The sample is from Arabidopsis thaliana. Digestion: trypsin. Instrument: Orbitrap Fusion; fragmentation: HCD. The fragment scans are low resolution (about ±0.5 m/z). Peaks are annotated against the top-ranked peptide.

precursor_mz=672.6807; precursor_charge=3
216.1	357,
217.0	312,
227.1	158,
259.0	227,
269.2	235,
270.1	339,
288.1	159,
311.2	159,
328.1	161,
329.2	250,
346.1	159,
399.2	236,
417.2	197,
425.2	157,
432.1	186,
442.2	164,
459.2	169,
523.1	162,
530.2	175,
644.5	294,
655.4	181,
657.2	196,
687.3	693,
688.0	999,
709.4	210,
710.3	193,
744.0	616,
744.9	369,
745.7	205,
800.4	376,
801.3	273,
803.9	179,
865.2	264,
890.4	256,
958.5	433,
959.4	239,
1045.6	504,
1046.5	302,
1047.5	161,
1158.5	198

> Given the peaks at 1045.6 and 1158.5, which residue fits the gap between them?
Measured gap 112.9 versus residue mass 113.1: a match to leucine or isoleucine (L/I).

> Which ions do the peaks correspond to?
269.2 y2 +LH, 432.1 y3 +Y, 958.5 y8, 1045.6 y9 +S, 1158.5 y10 +I, 687.3 y12++ +SQ, 744.0 y13++ +I, 800.4 y14++ +L, 865.2 y15++ +E, 288.1 b3 +ASE, 417.2 b4 +E, 530.2 b5 +L, 270.1 b3-H2O, 399.2 b4-H2O, 959.4 y8 isotope, 1046.5 y9 isotope

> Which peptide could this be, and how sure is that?
ASEELISQISPSKDVYLH
How sure: 0.99
Other contenders: n/a

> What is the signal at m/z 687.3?
m/z 687.3 is identified as y12++, representing the last 12 residues (SQISPSKDVYLH), charge 2+.

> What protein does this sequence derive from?
GCN5-related N-acetyltransferase 5, chloroplastic (GNAT5, Q9LR91), residues 236 to 253 (shared; other genes: 2).

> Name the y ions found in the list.
y2, y3, y8, y9, y10, y12, y13, y14 and y15.

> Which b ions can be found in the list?
b3, b4 and b5.